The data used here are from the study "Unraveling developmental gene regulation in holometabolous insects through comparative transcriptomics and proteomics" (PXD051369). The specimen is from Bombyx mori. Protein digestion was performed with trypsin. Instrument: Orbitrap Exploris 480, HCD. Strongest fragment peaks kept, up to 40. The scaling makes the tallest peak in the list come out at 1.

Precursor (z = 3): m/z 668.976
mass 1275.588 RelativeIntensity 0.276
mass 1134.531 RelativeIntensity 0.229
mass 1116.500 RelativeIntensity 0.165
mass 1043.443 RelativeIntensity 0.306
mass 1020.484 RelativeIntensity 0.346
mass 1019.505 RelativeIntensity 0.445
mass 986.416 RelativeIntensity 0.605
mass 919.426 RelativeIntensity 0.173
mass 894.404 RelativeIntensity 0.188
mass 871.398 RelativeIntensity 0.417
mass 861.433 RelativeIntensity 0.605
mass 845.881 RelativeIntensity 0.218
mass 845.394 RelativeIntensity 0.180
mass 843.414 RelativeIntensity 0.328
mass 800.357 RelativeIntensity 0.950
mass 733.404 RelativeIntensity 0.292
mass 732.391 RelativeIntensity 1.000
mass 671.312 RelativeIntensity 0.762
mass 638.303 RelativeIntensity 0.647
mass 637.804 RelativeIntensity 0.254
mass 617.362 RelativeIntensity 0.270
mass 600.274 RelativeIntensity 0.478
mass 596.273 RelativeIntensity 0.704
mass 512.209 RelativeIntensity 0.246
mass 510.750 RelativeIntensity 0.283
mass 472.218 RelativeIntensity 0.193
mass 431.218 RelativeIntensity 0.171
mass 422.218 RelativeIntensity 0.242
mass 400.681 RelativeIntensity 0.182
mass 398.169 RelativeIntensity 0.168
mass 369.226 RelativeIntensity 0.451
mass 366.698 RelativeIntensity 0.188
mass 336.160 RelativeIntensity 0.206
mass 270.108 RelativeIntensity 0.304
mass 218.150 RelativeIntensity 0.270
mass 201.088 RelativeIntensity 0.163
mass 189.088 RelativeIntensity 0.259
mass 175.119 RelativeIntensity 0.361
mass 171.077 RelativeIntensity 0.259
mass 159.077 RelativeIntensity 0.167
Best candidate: GREEQAEADGTEDGDKVAK, 99%
Modifications: none
Monoisotopic mass: 2003.9032 Da
Explained intensity: 59%
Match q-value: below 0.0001
Observed mass: 2003.906 Da
Order not shown by the fragments: G1-E4, G14-V17, A18-K19
Peaks accounted for:
m/z 159.08: int(GT)
m/z 201.09: int(AE)
m/z 218.15: y2+
m/z 336.16: b6++
m/z 366.70: y7++
m/z 400.68: b7++
m/z 422.22: y8-H2O++
m/z 431.22: y8++
m/z 472.22: b4+
m/z 600.27: b5+
m/z 617.36: y6+
m/z 671.31: b6+
m/z 732.39: y7+
m/z 800.36: b7+
m/z 843.41: y8-H2O+
m/z 861.43: y8+
m/z 871.40: b8+
m/z 986.42: b9+
m/z 1019.51: y10+
m/z 1043.44: b10+
m/z 1134.53: y11+